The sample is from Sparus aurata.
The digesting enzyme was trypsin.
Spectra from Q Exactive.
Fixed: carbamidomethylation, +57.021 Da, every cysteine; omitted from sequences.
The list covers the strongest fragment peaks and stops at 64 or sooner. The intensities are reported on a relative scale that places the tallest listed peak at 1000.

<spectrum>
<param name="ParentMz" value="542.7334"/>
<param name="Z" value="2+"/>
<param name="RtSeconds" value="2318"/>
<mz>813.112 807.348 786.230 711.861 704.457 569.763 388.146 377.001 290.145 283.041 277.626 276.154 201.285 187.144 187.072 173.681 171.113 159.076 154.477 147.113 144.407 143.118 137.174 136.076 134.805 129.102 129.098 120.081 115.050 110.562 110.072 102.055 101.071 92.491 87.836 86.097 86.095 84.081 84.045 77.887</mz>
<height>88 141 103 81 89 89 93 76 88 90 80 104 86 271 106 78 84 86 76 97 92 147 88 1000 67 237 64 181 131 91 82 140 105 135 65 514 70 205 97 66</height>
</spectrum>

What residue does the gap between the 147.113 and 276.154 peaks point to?
A difference of 129.041 is observed; it matches glutamate (E), residue mass 129.043.

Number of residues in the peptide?
A total of 9 residues.

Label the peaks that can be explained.
84.045 -> immonium E-H2O | 84.081 -> immonium K-NH3 | 102.055 -> immonium E | 115.050 -> b2 | 129.102 -> y1-H2O | 136.076 -> immonium Y | 147.113 -> y1 | 276.154 -> y2 | 807.348 -> y6

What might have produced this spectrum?
GGYSEWEEK (prob. 98%)

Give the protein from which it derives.
Thiosulfate:glutathione sulfurtransferase-like (si:ch211-161h7.8, A0A671W8U0), residues 161 to 169.

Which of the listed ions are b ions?
b2.